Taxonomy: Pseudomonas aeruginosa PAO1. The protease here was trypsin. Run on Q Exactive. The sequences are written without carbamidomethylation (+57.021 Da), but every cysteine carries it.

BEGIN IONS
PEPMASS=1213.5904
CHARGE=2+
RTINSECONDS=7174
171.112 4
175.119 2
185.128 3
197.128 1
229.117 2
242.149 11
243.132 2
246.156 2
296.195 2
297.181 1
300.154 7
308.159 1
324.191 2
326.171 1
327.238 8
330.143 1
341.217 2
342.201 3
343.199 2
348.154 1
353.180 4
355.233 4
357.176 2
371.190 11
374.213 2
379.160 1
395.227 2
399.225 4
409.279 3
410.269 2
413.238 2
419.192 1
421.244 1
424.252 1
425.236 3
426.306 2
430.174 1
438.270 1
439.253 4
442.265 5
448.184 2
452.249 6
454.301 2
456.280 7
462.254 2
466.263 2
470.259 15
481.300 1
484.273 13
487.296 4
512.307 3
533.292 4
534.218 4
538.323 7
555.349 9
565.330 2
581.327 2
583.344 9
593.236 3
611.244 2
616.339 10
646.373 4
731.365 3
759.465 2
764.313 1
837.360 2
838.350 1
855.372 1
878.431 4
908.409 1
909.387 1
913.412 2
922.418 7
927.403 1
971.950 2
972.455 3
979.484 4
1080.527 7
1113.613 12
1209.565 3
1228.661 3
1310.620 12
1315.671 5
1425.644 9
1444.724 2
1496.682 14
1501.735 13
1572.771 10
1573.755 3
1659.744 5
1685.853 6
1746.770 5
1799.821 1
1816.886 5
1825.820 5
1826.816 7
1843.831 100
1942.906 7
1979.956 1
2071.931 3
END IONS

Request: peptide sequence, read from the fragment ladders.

A precursor at m/z 1213.5904 with charge 2+ means a neutral mass of 2425.166 Da.

The y series goes from the C-terminus, and its starting value is water plus a proton (19.018):
y1 175.119: +156.101 = R
y2 246.156: +71.037 = A
y3 374.213: +128.057 = Q
y4 487.296: +113.083 = L/I
y5 616.339: +129.043 = E
y6 731.365: +115.026 = D
y7 878.431: +147.066 = F
y8 979.484: +101.053 = T
y9 1080.527: +101.043 = T
y10 1209.565: +129.038 = E
y11 1310.620: +101.055 = T
y12 1425.644: +115.024 = D
y13 1496.682: +71.038 = A
y14 1659.744: +163.062 = Y
y15 1746.770: +87.026 = S
y16 1843.831: +97.061 = P
y17 1942.906: +99.075 = V
y18 2071.931: +129.025 = E
What is left from the last y ion to MH+: 354.24 = a gap, not read here

b series, N-terminal end first, starting from the mass of a proton (1.007):
b2 185.128: +184.121 = a gap consistent with A + L/I
b3 242.149: +57.021 = G
b4 355.233: +113.084 = L/I
b5 484.273: +129.040 = E
b6 583.344: +99.071 = V

Together the steps give (184.121 Da)GLEVPSYADTETTFDELQAR, with each open stretch written as its mass. Read L as L or I.

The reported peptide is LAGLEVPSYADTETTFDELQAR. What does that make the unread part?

184.121 Da is LA, whose residues add up to 184.121.
The peptide's calculated mass is 2425.165 Da.

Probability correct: 99%
Fragment matches: y1 at 175.119 | y2 at 246.156 | y3 at 374.213 | y4 at 487.296 | y5 at 616.339 | y6 at 731.365 | y7 at 878.431 | y8 at 979.484 | y9 at 1080.527 | y10 at 1209.565 | y11 at 1310.620 | y12 at 1425.644 | y13 at 1496.682 | y14 at 1659.744 | y15 at 1746.770 | y16 at 1843.831 | y16^2 at 922.418 | y17 at 1942.906 | y17^2 at 971.950 | y18 at 2071.931 | b2 at 185.128 | b3 at 242.149 | b4 at 355.233 | b5 at 484.273 | b6 at 583.344 | y16-H2O at 1825.820 | y16-NH3 at 1826.816 | y16-H2O^2 at 913.412 | b5-H2O at 466.263 | b6-H2O at 565.330 | a4 at 327.238 | a5 at 456.280 | a6 at 555.349 | int. GL at 171.112 | int. VP at 197.128 | int. EV at 229.117 | int. LE at 243.132 | int. GLE at 300.154 | int. EVP-H2O at 308.159 | int. LEV-H2O at 324.191 | int. EVP at 326.171 | int. PSY-H2O at 330.143 | int. LEV at 342.201 | int. PSY at 348.154 | int. ELQ-H2O at 353.180 | int. ELQ at 371.190 | int. GLEV at 399.225 | int. PSYA at 419.192 | int. LEVP at 439.253 | int. PSYAD at 534.218 | y17^2 M+1 at 972.455